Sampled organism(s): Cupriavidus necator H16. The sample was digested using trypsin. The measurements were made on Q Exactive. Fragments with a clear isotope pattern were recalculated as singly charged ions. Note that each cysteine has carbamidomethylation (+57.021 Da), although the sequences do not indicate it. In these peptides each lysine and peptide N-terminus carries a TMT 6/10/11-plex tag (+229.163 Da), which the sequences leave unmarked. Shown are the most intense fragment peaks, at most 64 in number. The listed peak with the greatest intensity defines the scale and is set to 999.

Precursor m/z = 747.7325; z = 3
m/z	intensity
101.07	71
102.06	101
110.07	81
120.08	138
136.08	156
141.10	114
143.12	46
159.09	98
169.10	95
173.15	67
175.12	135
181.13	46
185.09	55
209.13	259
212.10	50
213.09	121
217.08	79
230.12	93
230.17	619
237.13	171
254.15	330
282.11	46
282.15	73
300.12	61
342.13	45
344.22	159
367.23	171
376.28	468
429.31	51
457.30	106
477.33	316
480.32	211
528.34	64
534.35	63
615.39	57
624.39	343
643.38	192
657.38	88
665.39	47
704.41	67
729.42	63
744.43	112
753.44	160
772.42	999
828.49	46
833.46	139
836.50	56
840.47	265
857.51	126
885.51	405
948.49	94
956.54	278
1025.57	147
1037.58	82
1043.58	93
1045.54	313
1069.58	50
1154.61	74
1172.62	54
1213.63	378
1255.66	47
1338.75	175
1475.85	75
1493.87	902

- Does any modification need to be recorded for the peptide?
  The answer is no.

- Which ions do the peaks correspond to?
  376.28 y(1), 477.33 y(2), 624.39 y(3), 753.44 y(4), 840.47 y(5), 1069.58 y(7), 367.23 b(1), 480.32 b(2), 643.38 b(3), 772.42 b(4), 885.51 b(5), 956.54 b(6), 1043.58 b(7), 1172.62 b(8), 1025.57 b(7)-H2O, 1154.61 b(8)-H2O, 1255.66 b(9)-H2O, 615.39 a(3), 744.43 a(4), 857.51 a(5), 212.10 internal TQ-H2O, 217.08 internal SE, 230.12 internal TQ, 101.07 imm Q, 102.06 imm E, 110.07 imm H, 120.08 imm F, 136.08 imm Y, 230.17 whole tag

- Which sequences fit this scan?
  HLYEIASETQSEFTK
Chance of being right: 0.99
Other candidates: none found

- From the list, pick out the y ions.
  y1, y2, y3, y4, y5 and y7.

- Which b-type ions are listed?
  b1, b2, b3, b4, b5, b6, b7 and b8.

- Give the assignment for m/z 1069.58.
  m/z 1069.58 = y(7); the last 7 residues (TQSEFTK), charge 1+.